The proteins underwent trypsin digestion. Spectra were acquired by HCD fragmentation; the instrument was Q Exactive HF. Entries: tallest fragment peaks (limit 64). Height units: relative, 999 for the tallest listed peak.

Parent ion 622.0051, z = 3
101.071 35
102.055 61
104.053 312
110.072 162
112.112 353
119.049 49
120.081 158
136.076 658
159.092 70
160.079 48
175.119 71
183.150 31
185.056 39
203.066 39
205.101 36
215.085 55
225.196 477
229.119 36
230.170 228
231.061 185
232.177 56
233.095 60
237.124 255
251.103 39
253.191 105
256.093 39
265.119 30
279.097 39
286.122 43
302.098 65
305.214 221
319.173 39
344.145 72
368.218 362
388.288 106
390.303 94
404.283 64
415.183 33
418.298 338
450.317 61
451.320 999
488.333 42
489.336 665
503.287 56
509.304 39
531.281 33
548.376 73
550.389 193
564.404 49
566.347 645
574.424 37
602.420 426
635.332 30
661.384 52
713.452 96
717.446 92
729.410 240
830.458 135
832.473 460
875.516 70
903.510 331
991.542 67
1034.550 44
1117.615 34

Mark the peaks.
451.320: y_1 +K(+304.21), 566.347: y_2 +D, 729.410: y_3 +Y, 830.458: y_4 +T, 418.298: b_1 +(+304.21)-L, 489.336: b_2 +A, 602.420: b_3 +L, 717.446: b_4 +N(+0.98), 832.473: b_5 +D, 903.510: b_6 +A, 1034.550: b_7 +M, 390.303: a_1, 574.424: a_3, 875.516: a_6, 203.066: internal-N(+0.98)D-CO, 205.101: internal-MT-CO, 215.085: internal-MT-H2O, 229.119: internal-LN(+0.98), 231.061: internal-N(+0.98)D, 233.095: internal-MT, 237.124: internal-TY-CO, 251.103: internal-YD-CO, 265.119: internal-TY, 279.097: internal-YD, 302.098: internal-N(+0.98)DA, 344.145: internal-LN(+0.98)D, 415.183: internal-ALN(+0.98)D, 104.053: imm. M, 136.076: imm. Y, 305.214: intact tag

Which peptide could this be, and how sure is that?
(+304.21)-LALN(+0.98)DAMTYDK(+304.21) (prob. 0.99)

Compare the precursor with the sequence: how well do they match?
Error -0.5 ppm vs. calculated m/z 622.0054.

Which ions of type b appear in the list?
b1, b2, b3, b4, b5, b6 and b7.

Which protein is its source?
Thylakoid lumenal 29 kDa protein, chloroplastic (TL29, P82281), residues 119 to 129; it is shared, with other genes numbering 2.